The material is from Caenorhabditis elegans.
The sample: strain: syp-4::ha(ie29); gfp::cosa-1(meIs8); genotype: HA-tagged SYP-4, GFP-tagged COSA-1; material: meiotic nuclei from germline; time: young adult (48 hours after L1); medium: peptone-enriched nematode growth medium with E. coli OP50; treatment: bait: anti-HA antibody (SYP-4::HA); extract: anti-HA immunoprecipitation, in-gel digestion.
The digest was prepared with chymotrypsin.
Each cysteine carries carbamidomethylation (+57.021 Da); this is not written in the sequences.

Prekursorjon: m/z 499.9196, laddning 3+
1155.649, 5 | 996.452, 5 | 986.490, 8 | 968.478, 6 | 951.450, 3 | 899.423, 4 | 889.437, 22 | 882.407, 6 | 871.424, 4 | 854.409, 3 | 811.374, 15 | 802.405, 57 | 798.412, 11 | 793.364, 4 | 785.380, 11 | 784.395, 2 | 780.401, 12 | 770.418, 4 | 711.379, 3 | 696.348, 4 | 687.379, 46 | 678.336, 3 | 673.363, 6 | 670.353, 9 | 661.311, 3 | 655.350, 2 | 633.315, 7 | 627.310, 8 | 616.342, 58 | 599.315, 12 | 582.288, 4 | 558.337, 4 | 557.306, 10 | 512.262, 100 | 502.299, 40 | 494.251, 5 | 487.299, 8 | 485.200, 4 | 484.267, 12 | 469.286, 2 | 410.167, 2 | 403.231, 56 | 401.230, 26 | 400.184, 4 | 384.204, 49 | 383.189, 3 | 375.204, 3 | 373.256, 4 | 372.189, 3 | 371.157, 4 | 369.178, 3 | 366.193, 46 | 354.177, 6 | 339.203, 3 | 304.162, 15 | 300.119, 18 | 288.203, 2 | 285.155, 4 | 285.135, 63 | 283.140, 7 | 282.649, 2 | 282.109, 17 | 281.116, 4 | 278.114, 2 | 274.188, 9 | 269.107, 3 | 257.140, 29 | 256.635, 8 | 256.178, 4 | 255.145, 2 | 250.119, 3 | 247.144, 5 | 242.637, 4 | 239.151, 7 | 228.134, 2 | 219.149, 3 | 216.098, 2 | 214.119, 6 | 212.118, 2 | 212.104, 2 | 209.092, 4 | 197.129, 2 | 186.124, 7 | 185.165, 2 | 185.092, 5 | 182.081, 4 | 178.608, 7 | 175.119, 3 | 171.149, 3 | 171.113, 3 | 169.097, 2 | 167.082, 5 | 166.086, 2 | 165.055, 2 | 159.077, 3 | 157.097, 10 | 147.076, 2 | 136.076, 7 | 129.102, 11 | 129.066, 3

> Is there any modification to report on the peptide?
None to report.

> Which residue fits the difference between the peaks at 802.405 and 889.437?
That is a gap of 87.032, so it matches serine (S) (residue mass 87.032).

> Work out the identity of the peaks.
304.162 -> y(2) +RE, 403.231 -> y(3) +V, 502.299 -> y(4) +V, 616.342 -> y(5) +N, 687.379 -> y(6) +A, 802.405 -> y(7) +D, 889.437 -> y(8) +S, 986.490 -> y(9) +P, 372.189 -> y(10)(3+) +Q, 285.135 -> b(2) +HF, 384.204 -> b(3) +V, 512.262 -> b(4) +Q, 256.635 -> b(4)(2+), 696.348 -> b(6) +PS, 811.374 -> b(7) +D, 882.407 -> b(8) +A, 996.452 -> b(9) +N, 599.315 -> y(5)-NH3, 670.353 -> y(6)-NH3, 784.395 -> y(7)-H2O, 785.380 -> y(7)-NH3, 871.424 -> y(8)-H2O, 968.478 -> y(9)-H2O, 366.193 -> b(3)-H2O, 678.336 -> b(6)-H2O, 793.364 -> b(7)-H2O, 257.140 -> a(2), 484.267 -> a(4), 157.097 -> PS-CO internal, 167.082 -> PS-H2O internal, 185.092 -> PS internal, 186.124 -> NV-CO internal, 214.119 -> NV internal, 219.149 -> FV-CO internal, 228.134 -> VQ internal, 247.144 -> FV internal, 256.178 -> VR internal, 282.109 -> PSD-H2O internal, 285.155 -> ANV internal, 300.119 -> PSD internal, 371.157 -> PSDA internal, 375.204 -> FVQ internal, 400.184 -> DANV internal, 469.286 -> NVVR internal, 485.200 -> PSDAN internal

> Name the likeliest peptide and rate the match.
HFVQPSDANVVRE
Reliability: near certain